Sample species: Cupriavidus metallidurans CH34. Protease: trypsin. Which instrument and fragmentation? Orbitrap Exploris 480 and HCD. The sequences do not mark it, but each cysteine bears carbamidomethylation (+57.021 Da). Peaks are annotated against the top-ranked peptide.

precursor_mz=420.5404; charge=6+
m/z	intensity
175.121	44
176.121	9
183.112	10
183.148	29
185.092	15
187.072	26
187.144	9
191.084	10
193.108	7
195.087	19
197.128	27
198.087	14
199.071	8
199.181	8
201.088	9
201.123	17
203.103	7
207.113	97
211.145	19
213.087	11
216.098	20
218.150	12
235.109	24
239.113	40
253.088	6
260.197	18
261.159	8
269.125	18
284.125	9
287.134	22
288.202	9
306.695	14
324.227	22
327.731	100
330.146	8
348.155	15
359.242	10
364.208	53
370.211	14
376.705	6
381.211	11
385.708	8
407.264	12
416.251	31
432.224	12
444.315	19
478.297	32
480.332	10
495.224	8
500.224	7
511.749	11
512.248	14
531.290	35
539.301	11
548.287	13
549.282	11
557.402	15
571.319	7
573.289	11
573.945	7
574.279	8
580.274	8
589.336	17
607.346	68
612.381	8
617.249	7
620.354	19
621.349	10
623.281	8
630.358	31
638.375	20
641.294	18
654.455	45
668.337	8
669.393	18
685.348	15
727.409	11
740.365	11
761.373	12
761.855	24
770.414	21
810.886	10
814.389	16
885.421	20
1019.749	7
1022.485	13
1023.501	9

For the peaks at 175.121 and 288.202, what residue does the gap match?
Gap 113.081: leucine or isoleucine (L/I), residue mass 113.084.

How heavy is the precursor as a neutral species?
Mass (neutral) 2517.199 Da, computed as (m/z − 1.00728) × 6.

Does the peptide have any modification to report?
No, none to report.

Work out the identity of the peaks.
175.121 (y1) | 288.202 (y2) | 548.287 (y4) | 685.348 (y5) | 814.389 (y6) | 885.421 (y7) | 1022.485 (y8) | 511.749 (y8²⁺) | 580.274 (y9²⁺) | 810.886 (y13²⁺) | 573.289 (y14³⁺) | 216.098 (b2) | 287.134 (b3) | 198.087 (b2-H2O) | 199.071 (b2-NH3) | 269.125 (b3-H2O) | 740.365 (b13-NH3²⁺) | 512.248 (y8²⁺ isotope)

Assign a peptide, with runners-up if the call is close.
QSAYLTHPVFNTHHAEHEMLR
Confidence in the match: 99%

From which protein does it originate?
Glycine dehydrogenase (decarboxylating) (gcvP, Q1LHM2), residues 482 to 502.

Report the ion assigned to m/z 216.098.
m/z: 216.098 | Ion: b2 | Description: the first 2 residues (QS), charge 1+